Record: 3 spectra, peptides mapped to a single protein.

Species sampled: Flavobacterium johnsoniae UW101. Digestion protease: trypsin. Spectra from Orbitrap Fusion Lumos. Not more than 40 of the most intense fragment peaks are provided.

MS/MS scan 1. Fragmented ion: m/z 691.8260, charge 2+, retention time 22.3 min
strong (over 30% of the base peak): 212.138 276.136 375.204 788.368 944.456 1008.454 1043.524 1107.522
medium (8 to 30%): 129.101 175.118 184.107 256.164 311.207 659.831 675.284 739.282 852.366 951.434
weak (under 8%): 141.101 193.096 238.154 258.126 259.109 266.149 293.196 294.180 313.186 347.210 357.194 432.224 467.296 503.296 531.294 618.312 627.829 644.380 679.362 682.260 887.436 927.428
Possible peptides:
#1 M[Oxidation]KVGVLGC[Carbamidomethyl]M[Oxidation]AER 0.99
Assignments: y1 175.118; b2-64 212.138; int. VGV 256.164; b2-18 258.126; b2-17 259.109; b2 276.136; b3-64 311.207; a3 347.210; b3-18 357.194; b3 375.204; b4 432.224; b5-64 467.296; a5 503.296; b5 531.294; y11^2 618.312; b6 644.380; precursor-64^2 659.831; y6-64 675.284; y5 682.260; y6 739.282; y7-64 788.368; y7 852.366; y8-64 887.436; y9-64 944.456; y8 951.434; b9 1008.454; y10-64 1043.524; y10 1107.522

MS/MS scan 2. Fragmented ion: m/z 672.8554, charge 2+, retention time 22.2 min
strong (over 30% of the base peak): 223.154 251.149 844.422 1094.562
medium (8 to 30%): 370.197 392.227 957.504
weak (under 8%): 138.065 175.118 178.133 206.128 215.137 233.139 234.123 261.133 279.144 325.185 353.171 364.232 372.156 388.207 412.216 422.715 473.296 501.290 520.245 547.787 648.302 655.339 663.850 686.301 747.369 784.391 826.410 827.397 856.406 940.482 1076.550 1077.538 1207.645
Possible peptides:
#1 HIHLPVQSGSNR 0.99
Assignments: y1 175.118; a2 223.154; b2-18 233.139; b2 251.149; int. PVQ 325.185; int. IHL 364.232; b3-18 370.197; b3 388.207; int. PVQS 412.216; y8^2 422.715; a4 473.296; b4 501.290; y5 520.245; y10^2 547.787; y6 648.302; precursor-18^2 663.850; y7 747.369; y8-18 826.410; y8-17 827.397; y8 844.422; y9-17 940.482; y9 957.504; y10-18 1076.550; y10-17 1077.538; y10 1094.562; y11 1207.645

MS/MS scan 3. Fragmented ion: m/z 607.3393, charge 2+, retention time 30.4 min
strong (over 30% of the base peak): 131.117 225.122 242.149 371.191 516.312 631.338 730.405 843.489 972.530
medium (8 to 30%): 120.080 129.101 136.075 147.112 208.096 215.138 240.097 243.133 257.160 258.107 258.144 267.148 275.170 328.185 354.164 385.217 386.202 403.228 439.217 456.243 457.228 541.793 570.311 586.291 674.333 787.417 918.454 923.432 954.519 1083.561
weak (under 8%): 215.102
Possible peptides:
#1 LQEIVDLQQK 0.99
Assignments: y1-18 129.101; y1 147.112; int. VD 215.102; int. EI-28 215.138; b2-17 225.122; int. QE-18 240.097; b2 242.149; int. EI 243.133; y2-18 257.160; int. QE 258.107; y2-17 258.144; y2 275.170; int. IVD 328.185; b3-17 354.164; b3 371.191; y3-18 385.217; y3-17 386.202; y3 403.228; int. VDLQ 456.243; int. EIVD 457.228; y4 516.312; y9-18^2 541.793; y5 631.338; y6 730.405; y7 843.489; y8-18 954.519; y8 972.530; y9-17 1083.561

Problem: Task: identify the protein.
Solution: tRNA-2-methylthio-N(6)-dimethylallyladenosine synthase (miaB, A5FIU2).

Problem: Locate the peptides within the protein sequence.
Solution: MKVGVLGCMAER (96-107), HIHLPVQSGSNR (295-306), LQEIVDLQQK (397-406).

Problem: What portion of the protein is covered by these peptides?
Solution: 7% of the protein: 34 of 481 residues.